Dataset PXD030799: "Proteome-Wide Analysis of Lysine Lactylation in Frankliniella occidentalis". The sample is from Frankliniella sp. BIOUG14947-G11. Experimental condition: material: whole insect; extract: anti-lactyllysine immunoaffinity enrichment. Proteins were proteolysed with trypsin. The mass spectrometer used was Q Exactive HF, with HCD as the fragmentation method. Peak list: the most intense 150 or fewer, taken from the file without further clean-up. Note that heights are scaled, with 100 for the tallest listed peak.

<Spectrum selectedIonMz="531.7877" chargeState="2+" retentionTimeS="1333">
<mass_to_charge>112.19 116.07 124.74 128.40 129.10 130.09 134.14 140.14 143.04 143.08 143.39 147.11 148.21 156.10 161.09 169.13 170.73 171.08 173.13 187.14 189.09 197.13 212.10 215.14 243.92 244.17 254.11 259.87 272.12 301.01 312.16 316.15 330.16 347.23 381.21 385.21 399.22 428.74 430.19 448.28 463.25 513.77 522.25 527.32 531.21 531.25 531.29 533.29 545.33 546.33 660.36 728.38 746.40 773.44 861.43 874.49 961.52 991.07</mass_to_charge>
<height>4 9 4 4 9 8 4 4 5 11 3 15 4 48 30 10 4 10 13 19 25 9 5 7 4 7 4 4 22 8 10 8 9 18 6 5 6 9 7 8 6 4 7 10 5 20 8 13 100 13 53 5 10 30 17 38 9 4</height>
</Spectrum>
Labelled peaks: 147.11 -> y(1) +K, 347.23 -> y(2) +K[+72.0211], 448.28 -> y(3) +T, 545.33 -> y(4) +P, 660.36 -> y(5) +D, 773.44 -> y(6) +L, 874.49 -> y(7) +T, 961.52 -> y(8) +S, 189.09 -> b(2) +TS, 129.10 -> y(1)-H2O, 130.09 -> y(1)-NH3, 527.32 -> y(4)-H2O, 428.74 -> y(7)-H2O++, 171.08 -> b(2)-H2O, 272.12 -> b(3)-H2O, 385.21 -> b(4)-H2O, 161.09 -> a(2), 187.14 -> internal-TL-CO, 197.13 -> internal-TL-H2O, 215.14 -> internal-TL, 312.16 -> internal-TLD-H2O, 330.16 -> internal-TLD, 381.21 -> internal-PTK[+72.0211]-H2O, 399.22 -> internal-PTK[+72.0211], 546.33 -> y(4) isotope
Top hit: TSTLDPTK[+72.0211]K (confidence 90%)
Chemical formula: C45H79N11O18
Precursor mass error: +0.4 ppm
Explained intensity: 64%
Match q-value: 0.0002
Observed mass: 1061.561 Da
Order not shown by the fragments: none